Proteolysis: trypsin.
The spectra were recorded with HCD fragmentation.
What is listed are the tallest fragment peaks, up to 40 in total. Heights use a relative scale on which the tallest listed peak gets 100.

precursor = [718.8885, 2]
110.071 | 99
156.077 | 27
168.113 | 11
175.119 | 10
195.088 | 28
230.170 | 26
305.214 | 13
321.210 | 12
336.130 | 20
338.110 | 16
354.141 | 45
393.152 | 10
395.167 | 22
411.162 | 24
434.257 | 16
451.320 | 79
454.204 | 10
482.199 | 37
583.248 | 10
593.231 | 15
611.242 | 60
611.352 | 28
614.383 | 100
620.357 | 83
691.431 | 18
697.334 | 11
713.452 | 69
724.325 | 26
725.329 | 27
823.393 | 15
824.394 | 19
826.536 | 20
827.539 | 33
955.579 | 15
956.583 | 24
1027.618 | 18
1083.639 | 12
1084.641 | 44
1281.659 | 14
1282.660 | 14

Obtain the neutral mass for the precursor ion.
Evaluating 2 × (m/z − 1.00728) gives 1435.762 Da.

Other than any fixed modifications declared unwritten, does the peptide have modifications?
Reportable modification: yes; a TMTpro tag on K10.

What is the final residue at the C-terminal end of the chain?
It is lysine (K).

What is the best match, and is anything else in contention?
{"TDHGAEIVYK(tmtpro)": "99%"}

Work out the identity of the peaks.
imm H (110.071), int HG (195.088), cleaved tag (305.214), b3-18 (336.130), b3 (354.141), b4-18 (393.152), int HGAE (395.167), b4 (411.162), y1 (451.320), a5 (454.204), b5 (482.199), a6 (583.248), b6-18 (593.231), b6 (611.242), y2 (614.383), y3 (713.452), b7 (724.325), b8 (823.393), y4 (826.536), y5 (955.579), y7 (1083.639)